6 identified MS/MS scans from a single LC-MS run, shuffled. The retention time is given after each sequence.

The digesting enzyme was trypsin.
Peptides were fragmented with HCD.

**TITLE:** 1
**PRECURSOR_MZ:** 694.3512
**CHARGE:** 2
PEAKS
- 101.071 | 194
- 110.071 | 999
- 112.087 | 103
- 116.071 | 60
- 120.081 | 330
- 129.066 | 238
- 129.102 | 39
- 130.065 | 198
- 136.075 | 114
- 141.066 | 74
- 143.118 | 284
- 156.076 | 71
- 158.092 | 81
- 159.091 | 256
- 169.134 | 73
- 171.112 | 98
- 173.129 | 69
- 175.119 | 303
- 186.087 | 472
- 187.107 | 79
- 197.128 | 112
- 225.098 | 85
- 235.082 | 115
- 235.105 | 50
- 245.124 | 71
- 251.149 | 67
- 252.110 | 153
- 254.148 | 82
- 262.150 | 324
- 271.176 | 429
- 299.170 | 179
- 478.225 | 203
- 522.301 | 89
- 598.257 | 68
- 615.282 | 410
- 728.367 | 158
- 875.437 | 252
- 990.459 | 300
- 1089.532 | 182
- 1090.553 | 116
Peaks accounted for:
110.071 → Imm-H
186.087 → b(3)
271.176 → a(4)
615.282 → y(5)
120.081 → Imm-F
262.150 → y(2)
175.119 → y(1)
990.459 → y(8)
143.118 → GL-CO internal
875.437 → y(7)
129.066 → b(2)
478.225 → y(4)
101.071 → a(2)
1089.532 → y(9)
299.170 → b(4)
728.367 → y(6)
112.087 → Imm-R-NH3
171.112 → GL internal
225.098 → HS internal
158.092 → a(3)
245.124 → y(2)-NH3
598.257 → y(5)-NH3
251.149 → IH internal
Hits:
- GAGLVDFIHSESR [99%]
RT (min): 22.3

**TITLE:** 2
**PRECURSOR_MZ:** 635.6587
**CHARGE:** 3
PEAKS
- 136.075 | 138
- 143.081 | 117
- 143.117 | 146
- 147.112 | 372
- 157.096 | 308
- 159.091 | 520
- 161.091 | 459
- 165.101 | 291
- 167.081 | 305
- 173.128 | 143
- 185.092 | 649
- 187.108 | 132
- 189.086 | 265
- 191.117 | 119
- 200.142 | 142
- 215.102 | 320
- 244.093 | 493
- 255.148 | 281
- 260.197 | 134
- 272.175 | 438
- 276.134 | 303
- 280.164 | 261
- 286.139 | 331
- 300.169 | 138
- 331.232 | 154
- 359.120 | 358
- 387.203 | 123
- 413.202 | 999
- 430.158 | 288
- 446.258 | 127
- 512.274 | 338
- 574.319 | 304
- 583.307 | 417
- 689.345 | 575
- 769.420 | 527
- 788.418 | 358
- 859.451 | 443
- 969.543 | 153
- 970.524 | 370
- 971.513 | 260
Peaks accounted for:
413.202 → PSID internal
689.345 → y(6)
161.091 → a(2)
859.451 → y(8)
583.307 → PSIDVA internal
147.112 → y(1)
359.120 → DQD internal
788.418 → y(7)
512.274 → PSIDV internal
286.139 → b(3)
574.319 → y(5)
430.158 → DQDA internal
189.086 → b(2)
331.232 → y(3)
260.197 → y(2)
446.258 → y(4)
Hits:
- TSPSIDVAFQAVDQDALK [99%]
RT (min): 27.0

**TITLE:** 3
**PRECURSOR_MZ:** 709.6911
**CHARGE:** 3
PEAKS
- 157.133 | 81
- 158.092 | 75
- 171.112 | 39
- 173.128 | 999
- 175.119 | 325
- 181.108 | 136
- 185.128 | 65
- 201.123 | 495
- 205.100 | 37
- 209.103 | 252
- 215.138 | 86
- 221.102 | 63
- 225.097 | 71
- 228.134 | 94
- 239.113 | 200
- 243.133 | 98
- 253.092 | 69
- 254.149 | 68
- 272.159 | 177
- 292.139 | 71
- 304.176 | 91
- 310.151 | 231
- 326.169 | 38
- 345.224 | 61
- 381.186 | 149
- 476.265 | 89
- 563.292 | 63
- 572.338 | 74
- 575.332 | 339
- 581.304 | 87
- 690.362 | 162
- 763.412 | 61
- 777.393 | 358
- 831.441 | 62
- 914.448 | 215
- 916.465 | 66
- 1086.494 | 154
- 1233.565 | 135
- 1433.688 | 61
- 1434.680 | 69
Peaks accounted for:
173.128 → a(2)
201.123 → b(2)
777.393 → y(7)
575.332 → y(5)
175.119 → y(1)
209.103 → HA internal
310.151 → ATH internal
914.448 → y(8)
239.113 → TH internal
272.159 → b(3)
690.362 → y(6)
1086.494 → y(10)
381.186 → ATHA internal
181.108 → HA-CO internal
1233.565 → y(11)
476.265 → y(4)
581.304 → b(6)
157.133 → AL-CO internal
158.092 → y(1)-NH3
292.139 → ATH-H2O internal
225.097 → HS internal
253.092 → DH internal
1434.680 → y(13) iso1
254.149 → b(3)-H2O
185.128 → AL internal
563.292 → b(6)-H2O
221.102 → TH-H2O internal
763.412 → b(8)-H2O
1433.688 → y(13)
345.224 → y(3)
171.112 → VA internal
Hits:
- TVATHALSIFGDHSDVMAVR [99%]
RT (min): 23.5

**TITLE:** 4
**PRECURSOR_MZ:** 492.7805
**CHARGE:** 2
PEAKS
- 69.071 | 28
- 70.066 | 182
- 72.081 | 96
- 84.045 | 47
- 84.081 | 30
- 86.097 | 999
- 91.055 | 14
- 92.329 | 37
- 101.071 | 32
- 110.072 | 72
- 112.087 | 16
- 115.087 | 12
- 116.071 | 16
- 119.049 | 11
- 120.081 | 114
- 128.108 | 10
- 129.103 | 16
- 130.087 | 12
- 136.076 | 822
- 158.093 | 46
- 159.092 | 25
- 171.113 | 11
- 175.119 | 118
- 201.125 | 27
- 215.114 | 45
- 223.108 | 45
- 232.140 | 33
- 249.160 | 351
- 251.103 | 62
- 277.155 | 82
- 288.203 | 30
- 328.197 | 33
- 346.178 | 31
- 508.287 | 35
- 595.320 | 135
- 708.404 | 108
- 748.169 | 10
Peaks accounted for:
86.097 → Imm-L/I
136.076 → Imm-Y
249.160 → a(2)
595.320 → y(5)
175.119 → y(1)
708.404 → y(6)
277.155 → b(2)
251.103 → SY internal
158.093 → y(1)-NH3
215.114 → y(2)-NH3
223.108 → SY-CO internal
508.287 → y(4)
328.197 → y(3)-NH3
232.140 → y(2)
201.125 → IS internal
112.087 → Imm-R-NH3
171.113 → IG internal
Hits:
- LYISYIGR [98%]
RT (min): 21.5

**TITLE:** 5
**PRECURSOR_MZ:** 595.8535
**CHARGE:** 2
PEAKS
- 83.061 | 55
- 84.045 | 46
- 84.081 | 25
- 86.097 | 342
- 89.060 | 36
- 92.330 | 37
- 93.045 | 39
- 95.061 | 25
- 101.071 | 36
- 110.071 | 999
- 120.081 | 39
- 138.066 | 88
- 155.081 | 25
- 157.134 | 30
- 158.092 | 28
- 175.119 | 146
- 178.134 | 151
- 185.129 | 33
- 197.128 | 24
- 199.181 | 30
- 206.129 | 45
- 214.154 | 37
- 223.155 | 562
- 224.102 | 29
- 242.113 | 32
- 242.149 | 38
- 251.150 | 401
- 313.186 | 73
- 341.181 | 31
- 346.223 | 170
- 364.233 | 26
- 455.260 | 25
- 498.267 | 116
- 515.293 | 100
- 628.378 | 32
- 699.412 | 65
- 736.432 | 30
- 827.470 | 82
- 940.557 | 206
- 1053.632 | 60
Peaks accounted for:
110.071 → Imm-H
223.155 → a(2)
251.150 → b(2)
86.097 → Imm-L/I
940.557 → y(9)
346.223 → b(3)-H2O
175.119 → y(1)
498.267 → y(5)-NH3
515.293 → y(5)
827.470 → y(8)
313.186 → LQA internal
699.412 → y(7)
1053.632 → y(10)
84.045 → Imm-Q-NH3
242.149 → LQ internal
214.154 → LQ-CO internal
101.071 → Imm-Q
185.129 → AL internal
628.378 → y(6)
242.113 → PGS internal
341.181 → PGSV internal
157.134 → AL-CO internal
224.102 → PGS-H2O internal
158.092 → y(1)-NH3
364.233 → b(3)
155.081 → PG internal
Hits:
- HLLQALPGSVR [99%]
RT (min): 17.7

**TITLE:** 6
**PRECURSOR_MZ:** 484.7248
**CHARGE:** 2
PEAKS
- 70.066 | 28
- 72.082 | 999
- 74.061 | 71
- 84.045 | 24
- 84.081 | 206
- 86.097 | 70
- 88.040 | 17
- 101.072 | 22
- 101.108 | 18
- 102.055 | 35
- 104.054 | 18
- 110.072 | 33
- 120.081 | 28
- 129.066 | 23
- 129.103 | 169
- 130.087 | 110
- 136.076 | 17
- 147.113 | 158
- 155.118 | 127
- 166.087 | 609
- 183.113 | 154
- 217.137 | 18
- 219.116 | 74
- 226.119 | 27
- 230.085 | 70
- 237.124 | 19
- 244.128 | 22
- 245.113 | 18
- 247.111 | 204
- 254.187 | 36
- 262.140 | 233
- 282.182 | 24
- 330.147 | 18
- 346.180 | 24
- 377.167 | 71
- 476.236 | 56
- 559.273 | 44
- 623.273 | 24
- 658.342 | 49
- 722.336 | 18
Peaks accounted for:
72.082 → Imm-V
262.140 → y(2)
84.081 → Imm-K-NH3
247.111 → b(2)
129.103 → y(1)-H2O
147.113 → y(1)
183.113 → b(2)-CH4SO
130.087 → y(1)-NH3
219.116 → a(2)
377.167 → y(3)
476.236 → y(4)
658.342 → y(6)-CH4SO
559.273 → y(5)-CH4SO
282.182 → b(3)-CH4SO
346.180 → b(3)
623.273 → y(5)
244.128 → y(2)-H2O
722.336 → y(6)
104.054 → Imm-M
245.113 → y(2)-NH3
101.108 → Imm-K
88.040 → Imm-D
Hits:
- VM[Oxidation]VM[Oxidation]VDDK [99%]
RT (min): 13.3